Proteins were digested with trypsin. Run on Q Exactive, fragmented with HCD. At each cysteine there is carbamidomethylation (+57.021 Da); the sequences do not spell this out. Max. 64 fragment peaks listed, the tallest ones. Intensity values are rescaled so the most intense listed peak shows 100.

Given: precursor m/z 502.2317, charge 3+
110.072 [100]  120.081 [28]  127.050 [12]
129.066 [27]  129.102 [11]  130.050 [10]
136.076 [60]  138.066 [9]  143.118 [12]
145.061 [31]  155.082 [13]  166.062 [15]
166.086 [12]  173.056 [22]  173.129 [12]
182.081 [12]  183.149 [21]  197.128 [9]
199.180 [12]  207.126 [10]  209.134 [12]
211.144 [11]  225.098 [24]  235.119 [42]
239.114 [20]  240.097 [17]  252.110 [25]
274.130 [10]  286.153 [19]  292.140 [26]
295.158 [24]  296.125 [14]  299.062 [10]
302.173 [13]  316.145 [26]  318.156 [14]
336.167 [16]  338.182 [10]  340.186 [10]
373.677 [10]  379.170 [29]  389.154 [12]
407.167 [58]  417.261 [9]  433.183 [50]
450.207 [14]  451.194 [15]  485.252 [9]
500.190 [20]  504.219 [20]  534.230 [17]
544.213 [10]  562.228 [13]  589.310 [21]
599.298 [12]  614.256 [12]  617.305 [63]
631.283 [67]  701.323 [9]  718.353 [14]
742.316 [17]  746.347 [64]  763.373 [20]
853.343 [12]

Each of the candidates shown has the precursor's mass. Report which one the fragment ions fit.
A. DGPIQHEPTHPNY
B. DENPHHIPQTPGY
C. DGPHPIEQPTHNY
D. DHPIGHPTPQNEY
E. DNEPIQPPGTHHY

Answer: C

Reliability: secure, 99%
Annotated peaks: 110.07 is imm. H | 136.08 is imm. Y | 145.06 is a2 | 155.08 is internal GP | 173.06 is b2 | 182.08 is y1 | 183.15 is internal PI-CO | 211.14 is internal PI | 235.12 is internal PH | 239.11 is internal TH | 252.11 is internal HN | 292.14 is internal GPH | 296.13 is y2 | 316.15 is y5^2+ | 318.16 is internal PTH-H2O | 336.17 is internal PTH | 340.19 is internal PIE | 373.68 is b7^2+ | 379.17 is a4 | 389.15 is b4-H2O | 407.17 is b4 | 433.18 is y3 | 450.21 is internal PTHN | 504.22 is b5 | 534.23 is y4 | 589.31 is a6 | 599.30 is b6-H2O | 614.26 is y5-NH3 | 617.31 is b6 | 631.28 is y5 | 718.35 is a7 | 742.32 is y6-NH3 | 746.35 is b7